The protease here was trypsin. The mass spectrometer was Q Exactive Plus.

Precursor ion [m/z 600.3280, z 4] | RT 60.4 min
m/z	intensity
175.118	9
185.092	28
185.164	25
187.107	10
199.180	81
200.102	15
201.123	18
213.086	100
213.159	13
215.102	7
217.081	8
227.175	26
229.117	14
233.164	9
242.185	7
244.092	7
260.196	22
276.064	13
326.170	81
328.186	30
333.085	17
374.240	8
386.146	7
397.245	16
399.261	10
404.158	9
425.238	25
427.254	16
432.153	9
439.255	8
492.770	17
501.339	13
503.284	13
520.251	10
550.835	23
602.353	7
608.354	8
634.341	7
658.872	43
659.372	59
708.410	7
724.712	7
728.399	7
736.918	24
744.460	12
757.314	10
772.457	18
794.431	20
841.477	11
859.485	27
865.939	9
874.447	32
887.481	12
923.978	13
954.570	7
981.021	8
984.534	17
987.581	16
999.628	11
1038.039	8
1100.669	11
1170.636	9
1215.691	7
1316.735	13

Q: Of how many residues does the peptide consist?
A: Number of residues: 21.

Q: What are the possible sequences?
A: LLPDLVC[Carbamidomethyl]DGVTDLKDKDQLLK, probability 99%

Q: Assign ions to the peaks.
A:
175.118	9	?
185.092	28	?
185.164	25	?
187.107	10	?
199.180	81	a2
200.102	15	?
201.123	18	?
213.086	100	?
213.159	13	?
215.102	7	?
217.081	8	?
227.175	26	b2
229.117	14	?
233.164	9	?
242.185	7	y2-H2O
244.092	7	?
260.196	22	y2
276.064	13	?
326.170	81	LPD internal
328.186	30	DLV internal
333.085	17	C[Carbamidomethyl]DG internal
374.240	8	?
386.146	7	?
397.245	16	?
399.261	10	?
404.158	9	?
425.238	25	PDLV internal
427.254	16	?
432.153	9	VC[Carbamidomethyl]DG internal
439.255	8	b4
492.770	17	?
501.339	13	y4
503.284	13	?
520.251	10	?
550.835	23	y9++
602.353	7	?
608.354	8	y10++
634.341	7	?
658.872	43	y11++
659.372	59	y11++ isotope
708.410	7	y12++
724.712	7	y19+++
728.399	7	y13-NH3++
736.918	24	y13++
744.460	12	y6
757.314	10	?
772.457	18	?
794.431	20	y14++
841.477	11	y7-H2O
859.485	27	y7
865.939	9	y15-NH3++
874.447	32	y15++
887.481	12	?
923.978	13	y16++
954.570	7	?
981.021	8	?
984.534	17	?
987.581	16	y8
999.628	11	?
1038.039	8	y18++
1100.669	11	y9
1170.636	9	?
1215.691	7	y10
1316.735	13	y11

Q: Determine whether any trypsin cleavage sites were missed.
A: Yes, 2: after K14 and K16.

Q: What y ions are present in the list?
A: y2, y4, y6, y7, y8, y9, y10, y11, y12, y13, y14, y15, y16, y18 and y19.

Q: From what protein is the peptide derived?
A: CCT-theta (PTTT1_LOCUS34590, A0A8J9S9C1), residues 127 to 147.

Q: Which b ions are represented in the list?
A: b2 and b4.